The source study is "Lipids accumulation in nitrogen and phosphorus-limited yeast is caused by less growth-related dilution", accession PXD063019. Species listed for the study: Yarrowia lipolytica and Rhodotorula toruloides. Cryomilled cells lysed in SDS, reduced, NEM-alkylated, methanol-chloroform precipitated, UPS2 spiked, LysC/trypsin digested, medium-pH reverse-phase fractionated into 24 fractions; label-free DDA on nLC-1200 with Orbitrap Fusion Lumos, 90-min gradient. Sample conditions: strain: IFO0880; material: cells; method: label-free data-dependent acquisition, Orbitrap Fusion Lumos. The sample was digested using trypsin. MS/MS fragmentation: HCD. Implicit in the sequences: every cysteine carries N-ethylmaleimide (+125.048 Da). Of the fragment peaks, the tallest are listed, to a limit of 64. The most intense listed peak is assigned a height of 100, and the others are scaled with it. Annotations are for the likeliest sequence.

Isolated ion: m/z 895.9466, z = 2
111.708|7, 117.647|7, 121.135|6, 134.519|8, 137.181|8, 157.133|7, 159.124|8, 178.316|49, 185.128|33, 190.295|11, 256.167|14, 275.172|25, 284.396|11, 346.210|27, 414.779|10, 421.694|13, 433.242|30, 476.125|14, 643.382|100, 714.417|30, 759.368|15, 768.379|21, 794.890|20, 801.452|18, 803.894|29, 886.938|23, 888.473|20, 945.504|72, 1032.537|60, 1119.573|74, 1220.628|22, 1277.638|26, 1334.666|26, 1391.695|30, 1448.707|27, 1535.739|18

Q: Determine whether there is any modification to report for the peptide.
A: None.

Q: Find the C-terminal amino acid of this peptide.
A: The residue is lysine (K).

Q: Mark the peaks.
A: y3 at 275.172 | y4 at 346.210 | y5 at 433.242 | y7 at 643.382 | y8 at 714.417 | y9 at 801.452 | y10 at 888.473 | y11 at 945.504 | y12 at 1032.537 | y13 at 1119.573 | y14 at 1220.628 | y15 at 1277.638 | y16 at 1334.666 | y17 at 1391.695 | y18 at 1448.707 | y19 at 1535.739 | y19++ at 768.379 | y20++ at 803.894 | b2 at 185.128 | b3 at 256.167 | b10 at 759.368 | y20-H2O++ at 794.890 | a2 at 157.133 | precursor-H2O++ at 886.938

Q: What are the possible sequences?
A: LAASGGGGTSSGSSAPLSAGAK (firm, 99%)